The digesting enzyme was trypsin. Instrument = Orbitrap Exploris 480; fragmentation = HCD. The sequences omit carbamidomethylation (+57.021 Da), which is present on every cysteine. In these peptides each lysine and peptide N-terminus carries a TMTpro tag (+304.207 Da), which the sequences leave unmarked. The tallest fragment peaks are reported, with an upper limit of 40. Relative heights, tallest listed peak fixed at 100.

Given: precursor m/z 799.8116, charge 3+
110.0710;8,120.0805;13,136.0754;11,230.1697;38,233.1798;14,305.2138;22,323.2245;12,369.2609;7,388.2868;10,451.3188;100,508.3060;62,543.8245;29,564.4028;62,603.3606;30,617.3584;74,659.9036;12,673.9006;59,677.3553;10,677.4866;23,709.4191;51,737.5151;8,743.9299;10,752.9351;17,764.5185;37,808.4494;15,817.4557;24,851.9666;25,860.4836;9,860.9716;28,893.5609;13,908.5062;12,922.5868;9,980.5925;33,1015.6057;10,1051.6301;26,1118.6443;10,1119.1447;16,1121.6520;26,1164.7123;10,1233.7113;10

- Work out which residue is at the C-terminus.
  The residue is lysine (K).

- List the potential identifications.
  1) KYDAFLASESLIK	almost certain

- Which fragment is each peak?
  y(1) 451.3188, b(5)++ 617.3584, b(3)++ 508.3060, y(2) 564.4028, b(6)++ 673.9006, b(7)++ 709.4191, y(4) 764.5185, y(6) 980.5925, b(4)++ 543.8245, b(10)++ 860.9716, y(7) 1051.6301, b(10)-H2O++ 851.9666, b(9)++ 817.4557, y(3) 677.4866, cleaved tag 305.2138, b(8)++ 752.9351, b(9)-H2O++ 808.4494, y(5) 893.5609, F immonium 120.0805, b(11)-H2O++ 908.5062, Y immonium 136.0754, y(8) 1164.7123, b(3) 1015.6057, b(5) 1233.7113, b(8)-H2O++ 743.9299, b(1) 737.5151, b(1)++ 369.2609